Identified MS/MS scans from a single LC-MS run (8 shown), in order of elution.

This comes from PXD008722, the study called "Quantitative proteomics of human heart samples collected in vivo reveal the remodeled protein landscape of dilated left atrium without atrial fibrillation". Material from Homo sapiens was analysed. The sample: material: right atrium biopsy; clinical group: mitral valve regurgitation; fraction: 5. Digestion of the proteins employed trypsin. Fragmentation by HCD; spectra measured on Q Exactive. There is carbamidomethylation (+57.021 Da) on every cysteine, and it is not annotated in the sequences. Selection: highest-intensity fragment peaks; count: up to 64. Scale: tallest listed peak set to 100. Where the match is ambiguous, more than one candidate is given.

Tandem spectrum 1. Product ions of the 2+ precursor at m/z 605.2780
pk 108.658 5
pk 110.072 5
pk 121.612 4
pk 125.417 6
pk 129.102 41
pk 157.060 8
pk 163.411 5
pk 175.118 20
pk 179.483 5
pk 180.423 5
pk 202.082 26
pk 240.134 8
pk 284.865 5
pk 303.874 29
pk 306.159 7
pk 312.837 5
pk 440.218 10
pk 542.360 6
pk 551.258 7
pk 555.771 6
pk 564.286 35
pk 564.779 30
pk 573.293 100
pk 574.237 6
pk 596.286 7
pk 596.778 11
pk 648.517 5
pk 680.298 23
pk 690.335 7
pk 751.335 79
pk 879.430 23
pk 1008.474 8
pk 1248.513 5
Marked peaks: 175.118: y1, 202.082: b2, 440.218: y7++, 551.258: y4, 680.298: y5, 751.335: y6, 879.430: y7, 1008.474: y8
Putative peptide: SNEKAEEW[Trp->Kynurenin]GR - 85%
Chemical formula: C49H76N16O20; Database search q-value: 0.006; From protein: Serum amyloid A-4 protein (SAA4, P35542); Organism: Homo sapiens; Observed mass: 1208.541 Da

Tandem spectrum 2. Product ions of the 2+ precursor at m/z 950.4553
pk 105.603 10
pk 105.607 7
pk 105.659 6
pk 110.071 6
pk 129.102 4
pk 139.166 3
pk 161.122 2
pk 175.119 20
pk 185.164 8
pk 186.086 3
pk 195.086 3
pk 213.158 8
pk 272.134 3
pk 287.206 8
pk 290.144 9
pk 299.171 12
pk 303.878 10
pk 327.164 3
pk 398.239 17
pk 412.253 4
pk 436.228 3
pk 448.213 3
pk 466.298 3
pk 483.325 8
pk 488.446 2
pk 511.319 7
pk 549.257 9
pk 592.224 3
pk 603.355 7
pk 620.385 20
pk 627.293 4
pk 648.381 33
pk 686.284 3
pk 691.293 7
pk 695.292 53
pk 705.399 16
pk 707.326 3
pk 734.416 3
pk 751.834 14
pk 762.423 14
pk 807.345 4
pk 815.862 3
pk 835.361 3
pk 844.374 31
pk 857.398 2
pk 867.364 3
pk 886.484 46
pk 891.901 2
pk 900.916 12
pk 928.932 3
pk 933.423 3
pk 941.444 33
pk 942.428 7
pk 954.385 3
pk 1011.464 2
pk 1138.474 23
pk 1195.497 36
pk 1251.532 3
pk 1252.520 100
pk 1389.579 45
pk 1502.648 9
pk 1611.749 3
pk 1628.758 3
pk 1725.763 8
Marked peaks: 110.071: immonium H, 175.119: y1, 185.164: a2, 186.086: internal-GQ, 195.086: internal-HG, 213.158: b2, 272.134: y2-H2O, 290.144: y2, 299.171: internal-LGQ, 398.239: b4, 412.253: internal-LGQL, 436.228: internal-GQLH, 448.213: y4, 483.325: a5, 511.319: b5, 549.257: y5, 620.385: a6, 648.381: b6, 686.284: y14-H2O++, 695.292: y14++, 705.399: b7, 707.326: y7, 751.834: y15++, 762.423: b8, 807.345: y16-NH3++, 815.862: y16++, 835.361: y17-H2O++, 844.374: y17++, 867.364: y8, 891.901: y18-H2O++, 900.916: y18++, 941.444: p-H2O++, 954.385: y9, 1138.474: y11, 1195.497: y12, 1252.520: y13, 1389.579: y14, 1502.648: y15, 1725.763: b18
Putative peptide: VLGQLHGGPSSCSATGTN[Deamidated]R - 98%
Chemical formula: C76H126N26O29S; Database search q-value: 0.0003; From protein: Protease 1 (P15636); Organism: Achromobacter lyticus; Observed mass: 1898.896 Da

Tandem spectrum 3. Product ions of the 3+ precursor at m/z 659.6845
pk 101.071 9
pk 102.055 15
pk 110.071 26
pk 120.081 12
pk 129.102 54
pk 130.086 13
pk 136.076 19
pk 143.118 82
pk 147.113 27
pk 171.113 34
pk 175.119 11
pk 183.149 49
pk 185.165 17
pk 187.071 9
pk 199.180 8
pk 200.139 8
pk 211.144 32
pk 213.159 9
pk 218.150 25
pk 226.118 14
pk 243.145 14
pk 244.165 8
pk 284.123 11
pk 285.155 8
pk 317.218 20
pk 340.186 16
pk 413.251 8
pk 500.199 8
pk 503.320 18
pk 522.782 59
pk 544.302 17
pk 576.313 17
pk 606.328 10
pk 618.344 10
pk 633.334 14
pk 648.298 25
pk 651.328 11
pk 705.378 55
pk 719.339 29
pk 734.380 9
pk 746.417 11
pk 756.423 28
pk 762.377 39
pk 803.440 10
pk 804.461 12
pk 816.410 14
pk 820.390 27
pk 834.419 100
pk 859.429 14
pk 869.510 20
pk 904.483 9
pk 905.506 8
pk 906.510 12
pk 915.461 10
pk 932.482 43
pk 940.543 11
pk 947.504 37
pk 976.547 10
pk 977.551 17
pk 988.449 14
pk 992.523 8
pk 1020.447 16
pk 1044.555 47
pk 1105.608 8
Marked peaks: 102.055: immonium E, 129.102: y1-H2O, 130.086: y1-NH3, 136.076: immonium Y, 143.118: a2, 147.113: y1, 171.113: b2, 183.149: internal-PL-CO, 187.071: internal-GE, 200.139: y2-H2O, 211.144: internal-PL, 218.150: y2, 243.145: internal-NK, 284.123: internal-GEP, 285.155: b3, 317.218: y3, 340.186: internal-EPL, 413.251: b4, 503.320: y5, 522.782: y10++, 576.313: b5, 618.344: y6, 633.334: b6, 705.378: y7, 746.417: b7, 803.440: b8, 816.410: y8-H2O, 834.419: y8, 904.483: a9, 915.461: b18++, 932.482: b9, 947.504: y9, 1044.555: y10
Putative peptide: AVNKYGIGEPLESDSVVAK selected as M+1 - 99%
Chemical formula: C87H142N22O30; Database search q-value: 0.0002; From protein: Titin (TTN, Q8WZ42); Organism: Homo sapiens; Observed mass: 1976.032 Da (M+1 peak)

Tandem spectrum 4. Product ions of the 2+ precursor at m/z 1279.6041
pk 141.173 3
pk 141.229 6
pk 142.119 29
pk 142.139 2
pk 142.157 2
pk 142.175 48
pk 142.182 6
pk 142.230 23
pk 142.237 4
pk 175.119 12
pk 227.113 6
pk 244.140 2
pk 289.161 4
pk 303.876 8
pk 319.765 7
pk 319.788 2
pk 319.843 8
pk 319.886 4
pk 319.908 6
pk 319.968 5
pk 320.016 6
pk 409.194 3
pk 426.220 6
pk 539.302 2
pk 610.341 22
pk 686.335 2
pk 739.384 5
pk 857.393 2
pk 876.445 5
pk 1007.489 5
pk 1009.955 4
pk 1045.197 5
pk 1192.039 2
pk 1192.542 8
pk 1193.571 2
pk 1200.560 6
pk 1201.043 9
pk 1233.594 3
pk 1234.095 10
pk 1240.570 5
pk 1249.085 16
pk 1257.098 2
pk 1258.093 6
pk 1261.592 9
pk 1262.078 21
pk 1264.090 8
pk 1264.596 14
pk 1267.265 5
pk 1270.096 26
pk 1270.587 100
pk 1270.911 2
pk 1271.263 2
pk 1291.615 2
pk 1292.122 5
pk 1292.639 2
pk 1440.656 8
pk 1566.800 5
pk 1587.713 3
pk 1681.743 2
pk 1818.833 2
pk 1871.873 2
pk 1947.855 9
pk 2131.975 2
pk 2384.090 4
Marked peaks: 175.119: y1, 227.113: b2-NH3, 244.140: b2, 289.161: y2, 409.194: y3-NH3, 426.220: y3, 539.302: y4, 610.341: y5, 686.335: b5, 739.384: y6, 857.393: b7, 876.445: y7, 1007.489: y8, 1009.955: b17++, 1192.039: b20++, 1192.542: b20++ M+1, 1193.571: y10, 1270.096: p-H2O++, 1270.587: p-NH3++, 1440.656: y12, 1587.713: y13, 1681.743: b14, 1818.833: b15, 1871.873: y16, 1947.855: b16, 2131.975: b18
Putative peptide: SRWQQGNIFSCSVMHEALHNR selected as M+1 - 99%
Chemical formula: C108H165N37O32S2; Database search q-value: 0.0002; From protein: Immunoglobulin heavy constant gamma 3 (IGHG3, P01860); Organism: Homo sapiens; Observed mass: 2557.194 Da (M+1 peak)

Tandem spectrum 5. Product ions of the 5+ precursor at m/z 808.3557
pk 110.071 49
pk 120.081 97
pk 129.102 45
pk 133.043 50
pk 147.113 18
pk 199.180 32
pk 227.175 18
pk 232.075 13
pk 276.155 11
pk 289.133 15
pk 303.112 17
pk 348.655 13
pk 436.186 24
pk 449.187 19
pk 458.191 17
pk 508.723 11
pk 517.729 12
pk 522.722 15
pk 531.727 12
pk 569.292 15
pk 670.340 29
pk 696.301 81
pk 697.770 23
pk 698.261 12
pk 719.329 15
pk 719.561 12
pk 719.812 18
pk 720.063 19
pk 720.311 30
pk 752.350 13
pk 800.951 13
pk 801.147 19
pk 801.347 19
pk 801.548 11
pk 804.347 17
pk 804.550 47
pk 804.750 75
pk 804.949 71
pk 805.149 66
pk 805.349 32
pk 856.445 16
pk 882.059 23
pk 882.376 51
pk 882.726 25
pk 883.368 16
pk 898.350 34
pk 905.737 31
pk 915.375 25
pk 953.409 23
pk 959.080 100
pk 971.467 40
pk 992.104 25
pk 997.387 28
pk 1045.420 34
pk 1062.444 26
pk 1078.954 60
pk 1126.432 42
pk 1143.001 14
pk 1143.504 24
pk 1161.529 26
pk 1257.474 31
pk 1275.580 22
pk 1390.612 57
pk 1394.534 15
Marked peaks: 110.071: immonium H, 120.081: immonium F, 129.102: y1-H2O, 133.043: immonium C(cam), 147.113: y1, 232.075: internal-CA, 276.155: y2, 289.133: internal-CK, 303.112: internal-CAA, 348.655: y5++, 436.186: y3, 449.187: b7-H2O++, 458.191: b7++, 522.722: b8-H2O++, 531.727: b8++, 696.301: y5, 697.770: y11++, 804.347: p-H2O^5, 804.550: p-NH3^5, 804.750: p-NH3^5 M+1, 804.949: p-NH3^5 M+2, 805.149: p-NH3^5 M+3, 882.059: y22+++, 898.350: b7-NH3, 905.737: y23+++, 915.375: b7, 959.080: y24+++, 992.104: y25+++, 997.387: y8, 1045.420: b8-NH3, 1062.444: b8, 1078.954: y18++, 1126.432: y9, 1143.001: y19++, 1143.504: b9-H2O, 1257.474: y10, 1394.534: y11
Putative peptide: QTWHTTCFVCAACKKPFGNSLFHMEDGEPYCEK selected as M+2 - 99%
Chemical formula: C176H255N47O53S5; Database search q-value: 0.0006; From protein: LIM domain-binding protein 3 (LDB3, O75112); Organism: Homo sapiens; Observed mass: 4036.742 Da (M+2 peak)

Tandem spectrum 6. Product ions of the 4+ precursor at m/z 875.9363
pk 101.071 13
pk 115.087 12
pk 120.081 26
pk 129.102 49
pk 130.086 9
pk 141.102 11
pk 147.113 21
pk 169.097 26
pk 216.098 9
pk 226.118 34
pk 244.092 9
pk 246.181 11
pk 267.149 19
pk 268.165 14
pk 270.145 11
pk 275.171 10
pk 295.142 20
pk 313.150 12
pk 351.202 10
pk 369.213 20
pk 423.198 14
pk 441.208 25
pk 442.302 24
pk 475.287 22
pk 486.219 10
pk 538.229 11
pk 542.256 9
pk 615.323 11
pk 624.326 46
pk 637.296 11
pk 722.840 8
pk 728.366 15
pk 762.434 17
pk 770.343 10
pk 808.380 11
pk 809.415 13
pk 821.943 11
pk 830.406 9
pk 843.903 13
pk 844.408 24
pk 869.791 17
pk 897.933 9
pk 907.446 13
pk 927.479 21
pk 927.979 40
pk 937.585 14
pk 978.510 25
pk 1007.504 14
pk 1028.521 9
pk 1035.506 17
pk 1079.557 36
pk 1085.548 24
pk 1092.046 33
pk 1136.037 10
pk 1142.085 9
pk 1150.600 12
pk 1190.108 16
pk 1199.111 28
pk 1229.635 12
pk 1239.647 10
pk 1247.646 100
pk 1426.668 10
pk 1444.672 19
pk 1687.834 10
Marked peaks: 101.071: immonium Q, 120.081: immonium F, 129.102: y1-H2O, 130.086: y1-NH3, 141.102: internal-PA-CO, 147.113: y1, 169.097: internal-PA, 216.098: internal-QS, 226.118: internal-PQ, 244.092: internal-NE, 267.149: a2, 268.165: internal-PAV, 270.145: internal-TPA, 275.171: y2, 295.142: b2, 313.150: internal-PQS, 369.213: internal-TPAV, 441.208: internal-PQSQ, 475.287: y4, 486.219: internal-PATTD, 538.229: b4, 615.323: y12-H2O++, 624.326: y12++, 637.296: b5, 722.840: b12++, 762.434: y7, 897.933: b16-H2O++, 978.510: y9, 1028.521: y20++, 1079.557: y10, 1150.600: y11, 1229.635: y12-H2O, 1247.646: y12, 1426.668: b12-H2O, 1444.672: b12, 1687.834: y16
Putative peptide: FFNEVFKDSTQTPAVTPQSQPATTDSTVTVQK selected as M+1 - 90%
Chemical formula: C154H239N39O54; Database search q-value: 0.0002; From protein: Carnitine O-palmitoyltransferase 2, mitochondrial (CPT2, P23786); Organism: Homo sapiens; Observed mass: 3499.716 Da (M+1 peak)

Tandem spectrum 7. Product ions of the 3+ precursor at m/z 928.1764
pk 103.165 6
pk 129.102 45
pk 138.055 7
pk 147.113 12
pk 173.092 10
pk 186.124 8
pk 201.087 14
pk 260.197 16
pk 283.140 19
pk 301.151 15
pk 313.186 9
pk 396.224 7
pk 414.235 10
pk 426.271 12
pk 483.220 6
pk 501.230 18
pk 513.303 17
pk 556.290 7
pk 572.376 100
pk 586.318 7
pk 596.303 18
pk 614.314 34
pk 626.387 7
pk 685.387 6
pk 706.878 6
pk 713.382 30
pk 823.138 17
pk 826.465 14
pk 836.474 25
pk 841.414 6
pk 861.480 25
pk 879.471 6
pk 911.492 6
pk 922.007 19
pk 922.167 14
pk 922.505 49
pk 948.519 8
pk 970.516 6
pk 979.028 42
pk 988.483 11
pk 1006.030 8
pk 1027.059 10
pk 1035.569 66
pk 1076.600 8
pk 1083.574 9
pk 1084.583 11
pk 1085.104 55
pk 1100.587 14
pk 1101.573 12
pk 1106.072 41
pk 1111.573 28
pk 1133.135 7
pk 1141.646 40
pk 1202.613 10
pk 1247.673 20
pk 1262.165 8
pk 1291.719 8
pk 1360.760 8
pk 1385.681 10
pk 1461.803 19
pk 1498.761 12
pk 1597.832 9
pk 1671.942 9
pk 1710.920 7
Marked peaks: 129.102: y1-H2O, 147.113: y1, 260.197: y2, 911.492: y9-NH3, 1035.569: b9, 1247.673: y12, 1360.760: y13, 1461.803: y14
Putative peptide: HLPPRTIGYPWTLVYGTGKHGTSLK selected as M+3 - 90%
Chemical formula: C130H199N35O33; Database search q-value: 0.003; From protein: Oxidation resistance protein 1 (OXR1, Q8N573); Organism: Homo sapiens; Observed mass: 2781.507 Da (M+3 peak)

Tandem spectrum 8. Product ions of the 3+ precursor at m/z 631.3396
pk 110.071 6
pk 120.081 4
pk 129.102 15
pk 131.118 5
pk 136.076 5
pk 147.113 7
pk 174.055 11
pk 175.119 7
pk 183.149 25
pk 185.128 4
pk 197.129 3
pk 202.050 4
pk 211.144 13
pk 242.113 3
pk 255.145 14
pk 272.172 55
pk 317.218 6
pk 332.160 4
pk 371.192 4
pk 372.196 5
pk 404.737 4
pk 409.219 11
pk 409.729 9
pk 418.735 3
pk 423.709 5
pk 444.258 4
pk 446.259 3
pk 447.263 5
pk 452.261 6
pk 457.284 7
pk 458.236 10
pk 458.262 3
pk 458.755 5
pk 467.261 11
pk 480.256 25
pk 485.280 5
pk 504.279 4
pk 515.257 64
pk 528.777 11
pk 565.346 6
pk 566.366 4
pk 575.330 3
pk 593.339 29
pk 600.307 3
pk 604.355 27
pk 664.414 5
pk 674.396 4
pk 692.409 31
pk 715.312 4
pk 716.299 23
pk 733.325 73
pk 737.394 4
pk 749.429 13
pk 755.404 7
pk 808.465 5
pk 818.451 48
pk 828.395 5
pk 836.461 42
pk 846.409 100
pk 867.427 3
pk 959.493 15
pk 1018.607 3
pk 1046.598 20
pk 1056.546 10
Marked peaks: 110.071: immonium H, 175.119: y1, 183.149: internal-PI-CO, 185.128: internal-AL, 211.144: internal-PI, 242.113: internal-GSP, 255.145: y2-NH3, 272.172: y2, 332.160: internal-IW[Dioxidation], 409.219: b4, 409.729: b9-H2O++, 418.735: b9++, 423.709: y7++, 452.261: a5, 458.236: y4, 467.261: b10++, 480.256: b5, 515.257: y5, 528.777: y9++, 565.346: a6, 575.330: b6-H2O, 593.339: b6, 664.414: a7, 674.396: b7-H2O, 692.409: b7, 715.312: y6-H2O, 716.299: y6-NH3, 733.325: y6, 737.394: b15-H2O++, 749.429: b8, 808.465: a9, 818.451: b9-H2O, 828.395: y7-H2O, 836.461: b9, 846.409: y7, 959.493: y8, 1018.607: a11, 1046.598: b11, 1056.546: y9
Putative peptide: ASLHALVGSPIIW[Dioxidation]GGEPR - 90%
Chemical formula: C85H134N24O25; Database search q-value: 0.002; Observed mass: 1890.997 Da